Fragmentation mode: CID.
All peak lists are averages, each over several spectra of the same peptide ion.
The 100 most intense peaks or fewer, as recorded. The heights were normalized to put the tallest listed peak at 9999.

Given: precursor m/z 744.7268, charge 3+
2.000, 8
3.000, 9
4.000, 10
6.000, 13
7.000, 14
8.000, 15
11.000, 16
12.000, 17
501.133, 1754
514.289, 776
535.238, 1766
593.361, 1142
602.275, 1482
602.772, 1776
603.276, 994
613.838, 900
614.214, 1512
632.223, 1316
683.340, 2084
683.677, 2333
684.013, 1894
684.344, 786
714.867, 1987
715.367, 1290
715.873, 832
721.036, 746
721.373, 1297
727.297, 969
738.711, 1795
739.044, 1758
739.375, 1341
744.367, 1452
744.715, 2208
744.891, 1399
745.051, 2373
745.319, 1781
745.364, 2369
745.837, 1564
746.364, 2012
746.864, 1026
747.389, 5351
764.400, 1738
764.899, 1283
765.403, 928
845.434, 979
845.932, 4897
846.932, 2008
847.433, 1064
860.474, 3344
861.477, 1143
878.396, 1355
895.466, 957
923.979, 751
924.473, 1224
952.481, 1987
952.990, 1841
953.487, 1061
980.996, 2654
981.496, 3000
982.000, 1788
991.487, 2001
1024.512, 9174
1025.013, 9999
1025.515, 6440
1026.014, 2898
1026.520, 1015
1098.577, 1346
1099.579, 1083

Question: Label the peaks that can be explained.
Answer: 593.361 [y5+] | 845.434 [y7+ +HD] | 1098.577 [y10+ +PGV] | 613.838 [y11++ +K] | 714.867 [y13++ +SD] | 764.400 [y14++ +V] | 845.932 [y15++ +Y] | 895.466 [y16++ +V] | 923.979 [y17++ +G] | 952.481 [y18++ +G] | 980.996 [y19++ +G] | 1024.512 [y20++ +S] | 683.340 [y20+++] | 721.036 [y21+++ +L] | 738.711 [precursor-H2O+++] | 744.715 [precursor+++] | 683.677 [y20+++ isotope] | 684.013 [y20+++ 2nd isotope] | 684.344 [y20+++ 3rd isotope] | 715.367 [y13++ isotope] | 715.873 [y13++ 2nd isotope] | 721.373 [y21+++ isotope] | 739.044 [precursor-H2O+++ isotope] | 739.375 [precursor-H2O+++ 2nd isotope] | 745.051 [precursor+++ isotope] | 764.899 [y14++ isotope] | 765.403 [y14++ 2nd isotope] | 924.473 [y17++ isotope] | 952.990 [y18++ isotope] | 953.487 [y18++ 2nd isotope] | 981.496 [y19++ isotope] | 982.000 [y19++ 2nd isotope] | 1025.013 [y20++ isotope] | 1025.515 [y20++ 2nd isotope] | 1026.014 [y20++ 3rd isotope] | 1099.579 [y10+ isotope]

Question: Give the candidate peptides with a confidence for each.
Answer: ALSGGGVYVSDKPGVHDFSVLK
Estimated confidence: almost certain